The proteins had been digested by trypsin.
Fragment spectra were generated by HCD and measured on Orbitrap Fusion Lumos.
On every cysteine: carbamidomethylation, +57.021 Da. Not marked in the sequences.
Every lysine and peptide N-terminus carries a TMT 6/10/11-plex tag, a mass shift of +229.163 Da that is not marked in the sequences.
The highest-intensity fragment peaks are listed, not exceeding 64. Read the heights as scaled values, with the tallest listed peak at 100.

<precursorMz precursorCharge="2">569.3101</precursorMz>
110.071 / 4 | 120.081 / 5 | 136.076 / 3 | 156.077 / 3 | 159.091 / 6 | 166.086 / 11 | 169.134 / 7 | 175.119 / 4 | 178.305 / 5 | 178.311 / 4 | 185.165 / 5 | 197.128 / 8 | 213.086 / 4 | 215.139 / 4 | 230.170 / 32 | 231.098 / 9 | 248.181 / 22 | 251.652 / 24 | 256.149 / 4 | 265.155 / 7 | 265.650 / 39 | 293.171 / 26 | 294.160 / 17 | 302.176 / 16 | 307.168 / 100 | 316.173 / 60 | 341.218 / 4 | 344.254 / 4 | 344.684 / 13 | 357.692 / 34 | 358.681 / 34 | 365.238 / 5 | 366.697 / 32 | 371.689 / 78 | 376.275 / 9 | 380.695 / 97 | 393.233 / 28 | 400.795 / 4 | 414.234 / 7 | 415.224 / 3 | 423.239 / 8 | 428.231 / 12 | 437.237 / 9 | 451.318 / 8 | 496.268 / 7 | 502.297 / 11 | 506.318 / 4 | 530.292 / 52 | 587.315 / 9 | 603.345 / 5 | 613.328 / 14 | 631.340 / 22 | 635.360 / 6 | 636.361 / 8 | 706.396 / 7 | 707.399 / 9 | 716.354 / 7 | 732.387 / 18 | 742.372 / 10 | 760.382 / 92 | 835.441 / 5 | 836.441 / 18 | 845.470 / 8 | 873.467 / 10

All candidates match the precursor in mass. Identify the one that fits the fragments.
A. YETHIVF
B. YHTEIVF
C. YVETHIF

Candidate B, YHTEIVF.

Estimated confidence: 98%
Fragment annotation: 110.071 immonium H, 120.081 immonium F, 136.076 immonium Y, 166.086 y1, 213.086 int TE-H2O, 230.170 cleaved tag, 231.098 int TE, 265.155 y2, 365.238 a1, 371.689 b4-H2O++, 380.695 b4++, 393.233 b1, 428.231 b5-H2O++, 437.237 b5++, 502.297 a2, 530.292 b2, 603.345 a3, 613.328 b3-H2O, 631.340 b3, 732.387 a4, 742.372 b4-H2O, 760.382 b4, 845.470 a5, 873.467 b5